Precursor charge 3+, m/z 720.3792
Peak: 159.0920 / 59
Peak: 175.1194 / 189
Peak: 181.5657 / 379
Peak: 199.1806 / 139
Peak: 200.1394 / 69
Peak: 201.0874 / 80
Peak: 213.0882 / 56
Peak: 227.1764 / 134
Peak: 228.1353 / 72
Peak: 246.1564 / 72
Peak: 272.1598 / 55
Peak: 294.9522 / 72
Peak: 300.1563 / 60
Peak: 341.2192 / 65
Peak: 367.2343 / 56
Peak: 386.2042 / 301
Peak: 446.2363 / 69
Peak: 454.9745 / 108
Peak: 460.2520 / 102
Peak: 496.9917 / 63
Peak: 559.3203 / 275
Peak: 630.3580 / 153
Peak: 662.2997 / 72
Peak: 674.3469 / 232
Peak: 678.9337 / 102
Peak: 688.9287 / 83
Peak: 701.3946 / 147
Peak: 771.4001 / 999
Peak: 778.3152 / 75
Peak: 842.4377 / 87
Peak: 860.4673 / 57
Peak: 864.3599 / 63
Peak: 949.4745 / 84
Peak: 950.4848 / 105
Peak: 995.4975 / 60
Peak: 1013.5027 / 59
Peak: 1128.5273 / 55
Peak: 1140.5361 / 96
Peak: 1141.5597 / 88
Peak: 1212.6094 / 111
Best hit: LLLTK[+42.0106]WSFDGNAPDVK[+42.0106]DR - very likely, 85%
Modifications: acetylation on K5 and acetylation on K16 | Calculated mass: 2158.1059 Da | Intensity explained: 54% | Backbone bonds with an ion: 9 of 17 | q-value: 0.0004 | From protein: Squalene synthase ERG9 (ERG9, P29704) | Residues: 103-120 | Neutral mass: 2158.116 Da
Fragment assignments: imm(W) at 159.0920, y1 at 175.1194, a2 at 199.1806, internal-PD at 213.0882, b2 at 227.1764, internal-TK[+42.0106] at 272.1598, y6^2 at 386.2042, y3 at 460.2520, y4 at 559.3203, y5 at 674.3469, y6 at 771.4001, y7 at 842.4377, y9-H2O at 995.4975, y9 at 1013.5027, y10 at 1128.5273

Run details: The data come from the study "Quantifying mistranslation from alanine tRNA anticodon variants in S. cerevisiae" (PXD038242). The sample was obtained from Saccharomyces cerevisiae. Recorded for this sample: material: cells; medium: medium lacking leucine and uracil. The digest was prepared with trypsin. Setup: Orbitrap Eclipse, HCD.